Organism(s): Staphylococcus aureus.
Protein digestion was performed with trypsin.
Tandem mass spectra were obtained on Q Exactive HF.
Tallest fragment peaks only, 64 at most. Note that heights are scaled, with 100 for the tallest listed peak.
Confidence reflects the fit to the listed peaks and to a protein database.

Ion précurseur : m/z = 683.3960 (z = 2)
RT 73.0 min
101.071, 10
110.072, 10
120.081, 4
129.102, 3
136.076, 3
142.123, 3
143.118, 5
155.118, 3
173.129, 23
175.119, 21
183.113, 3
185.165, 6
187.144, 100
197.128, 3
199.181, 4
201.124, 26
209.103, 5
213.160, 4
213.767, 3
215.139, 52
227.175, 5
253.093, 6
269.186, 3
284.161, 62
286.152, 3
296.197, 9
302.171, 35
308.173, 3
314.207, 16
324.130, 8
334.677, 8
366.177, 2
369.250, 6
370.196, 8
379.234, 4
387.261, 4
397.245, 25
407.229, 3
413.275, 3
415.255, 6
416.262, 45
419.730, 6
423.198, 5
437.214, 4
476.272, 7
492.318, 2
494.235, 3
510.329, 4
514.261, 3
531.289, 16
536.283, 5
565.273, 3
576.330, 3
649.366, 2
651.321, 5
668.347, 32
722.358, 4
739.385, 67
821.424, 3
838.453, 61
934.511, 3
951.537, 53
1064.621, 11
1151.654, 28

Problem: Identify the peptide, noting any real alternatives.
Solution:
* TLSILVAHDLQR, probability 99%

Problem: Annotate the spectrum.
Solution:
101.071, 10 imm. Q
110.072, 10 imm. H
120.081, 4 n/a
129.102, 3 n/a
136.076, 3 n/a
142.123, 3 n/a
143.118, 5 n/a
155.118, 3 n/a
173.129, 23 int. LS-CO
175.119, 21 y1
183.113, 3 int. LS-H2O
185.165, 6 int. LV-CO
187.144, 100 a2
197.128, 3 b2-H2O
199.181, 4 int. IL-CO
201.124, 26 int. LS
209.103, 5 int. AH
213.160, 4 int. LV
213.767, 3 n/a
215.139, 52 b2
227.175, 5 int. IL
253.093, 6 int. HD
269.186, 3 n/a
284.161, 62 b3-H2O
286.152, 3 y2-NH3
296.197, 9 int. LSI-H2O
302.171, 35 b3
308.173, 3 int. VAH
314.207, 16 int. LSI
324.130, 8 int. AHD
334.677, 8 n/a
366.177, 2 int. HDL
369.250, 6 n/a
370.196, 8 y6^2
379.234, 4 n/a
387.261, 4 a4
397.245, 25 b4-H2O
407.229, 3 n/a
413.275, 3 int. SILV
415.255, 6 b4
416.262, 45 y3
419.730, 6 y7^2
423.198, 5 int. VAHD
437.214, 4 int. AHDL
476.272, 7 y8^2
492.318, 2 n/a
494.235, 3 int. HDLQ
510.329, 4 b5-H2O
514.261, 3 y4-NH3
531.289, 16 y4
536.283, 5 n/a
565.273, 3 n/a
576.330, 3 y10^2
649.366, 2 n/a
651.321, 5 y5-NH3
668.347, 32 y5
722.358, 4 y6-NH3
739.385, 67 y6
821.424, 3 y7-NH3
838.453, 61 y7
934.511, 3 y8-NH3
951.537, 53 y8
1064.621, 11 y9
1151.654, 28 y10

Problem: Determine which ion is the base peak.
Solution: Assignment for m/z 187.144: a2, i.e. the first 2 residues (TL), charge 1+, minus CO.